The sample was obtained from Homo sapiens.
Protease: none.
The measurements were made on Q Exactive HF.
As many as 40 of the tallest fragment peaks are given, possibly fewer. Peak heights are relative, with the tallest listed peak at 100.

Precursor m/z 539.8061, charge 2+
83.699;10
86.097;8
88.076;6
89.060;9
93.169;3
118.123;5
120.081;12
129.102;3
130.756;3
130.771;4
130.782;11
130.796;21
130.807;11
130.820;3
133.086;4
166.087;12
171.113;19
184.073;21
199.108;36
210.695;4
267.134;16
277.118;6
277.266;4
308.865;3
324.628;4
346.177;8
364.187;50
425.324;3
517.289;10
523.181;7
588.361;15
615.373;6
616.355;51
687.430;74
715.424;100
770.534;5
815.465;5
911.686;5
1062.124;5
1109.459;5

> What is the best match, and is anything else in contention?
RFVNVVPTF
Probability correct: 99%

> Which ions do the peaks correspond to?
| m/z | ion |
|---|---|
| 120.081 | imm(F) |
| 166.087 | y(1) |
| 171.113 | internal PT-CO |
| 199.108 | internal PT |
| 267.134 | y(2) |
| 346.177 | y(3)-H2O |
| 364.187 | y(3) |
| 517.289 | b(4) |
| 588.361 | a(5) |
| 616.355 | b(5) |
| 687.430 | a(6) |
| 715.424 | b(6) |

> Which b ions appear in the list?
b4, b5 and b6.